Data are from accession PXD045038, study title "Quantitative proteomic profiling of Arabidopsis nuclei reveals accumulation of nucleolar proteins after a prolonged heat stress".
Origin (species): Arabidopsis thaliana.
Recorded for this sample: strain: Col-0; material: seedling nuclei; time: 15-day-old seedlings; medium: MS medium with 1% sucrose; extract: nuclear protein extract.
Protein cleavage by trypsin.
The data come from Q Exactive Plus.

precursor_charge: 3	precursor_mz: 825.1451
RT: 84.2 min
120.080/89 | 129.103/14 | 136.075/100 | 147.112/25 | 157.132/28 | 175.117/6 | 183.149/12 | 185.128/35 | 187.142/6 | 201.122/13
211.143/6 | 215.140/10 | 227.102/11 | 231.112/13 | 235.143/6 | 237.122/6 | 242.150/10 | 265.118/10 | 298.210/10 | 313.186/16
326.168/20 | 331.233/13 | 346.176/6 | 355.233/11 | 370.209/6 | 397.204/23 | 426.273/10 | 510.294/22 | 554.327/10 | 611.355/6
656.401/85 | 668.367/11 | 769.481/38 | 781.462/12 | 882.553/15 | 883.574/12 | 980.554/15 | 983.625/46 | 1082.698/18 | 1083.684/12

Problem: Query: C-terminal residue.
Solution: Lysine, K.

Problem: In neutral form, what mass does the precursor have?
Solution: The value is 2472.413 Da, the product of (m/z − 1.00728) and 3.

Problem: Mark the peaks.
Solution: Imm-Y = 136.075, Imm-F = 120.080, y6 = 656.401, y9 = 983.625, y7 = 769.481, b2 = 185.128, a2 = 157.132, y1 = 147.112, internal PLDAI = 510.294, internal PLD = 326.168, y10 = 1082.698, internal LAGA = 313.186, y8 = 882.553, b13 = 980.554, y1-H2O = 129.103, internal VT = 201.122, y3 = 331.233, internal LP-CO = 183.149, b10 = 781.462, b9 = 668.367, b4 = 355.233, internal TL = 215.140, b3 = 298.210, internal TY = 265.118, internal IGA = 242.150, b7 = 554.327, b5 = 426.273, internal TY-CO = 237.122, internal TL-CO = 187.142, b8 = 611.355, internal LP = 211.143

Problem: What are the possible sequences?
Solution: AIIGAGAGGLAGAFTYVTLLPLDAIK
How sure: high, 99%